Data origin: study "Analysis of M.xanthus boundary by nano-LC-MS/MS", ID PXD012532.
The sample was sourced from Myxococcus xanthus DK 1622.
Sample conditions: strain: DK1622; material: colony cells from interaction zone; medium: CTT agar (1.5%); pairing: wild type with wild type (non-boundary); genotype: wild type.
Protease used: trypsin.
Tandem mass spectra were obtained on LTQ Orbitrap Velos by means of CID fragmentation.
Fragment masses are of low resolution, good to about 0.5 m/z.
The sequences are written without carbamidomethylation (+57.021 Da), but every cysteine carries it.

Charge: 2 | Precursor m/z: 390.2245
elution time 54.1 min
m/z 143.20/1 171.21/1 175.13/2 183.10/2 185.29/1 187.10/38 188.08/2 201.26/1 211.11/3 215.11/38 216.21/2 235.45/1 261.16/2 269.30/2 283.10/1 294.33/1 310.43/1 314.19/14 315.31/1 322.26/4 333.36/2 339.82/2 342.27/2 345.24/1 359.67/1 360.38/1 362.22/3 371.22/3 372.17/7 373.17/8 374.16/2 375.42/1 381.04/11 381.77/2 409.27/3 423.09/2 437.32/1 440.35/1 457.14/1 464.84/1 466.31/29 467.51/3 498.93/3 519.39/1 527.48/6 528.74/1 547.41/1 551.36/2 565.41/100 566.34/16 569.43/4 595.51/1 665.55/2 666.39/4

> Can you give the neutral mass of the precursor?
778.434 Da, the result of (m/z minus 1.00728) times 2.

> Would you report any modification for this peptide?
No modifications to list.

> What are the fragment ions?
175.13 y1 +R, 322.26 y2 +F, 409.27 y3 +S, 466.31 y4 +G, 565.41 y5 +V, 215.11 b2 +TL, 314.19 b3 +V, 371.22 b4 +G, 187.10 a2, 381.04 precursor-H2O++, 467.51 y4 M+1, 566.34 y5 M+1

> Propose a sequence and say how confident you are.
TLVGSFR (prob. 99%)

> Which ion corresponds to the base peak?
You are looking at y5 at m/z 565.41, which corresponds to the last 5 residues (VGSFR), charge 1+.

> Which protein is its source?
Phytase (MXAN_5326, Q1D1J7), residues 278 to 284.

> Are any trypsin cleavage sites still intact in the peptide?
No missed cleavages.

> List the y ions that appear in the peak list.
y1, y2, y3, y4 and y5.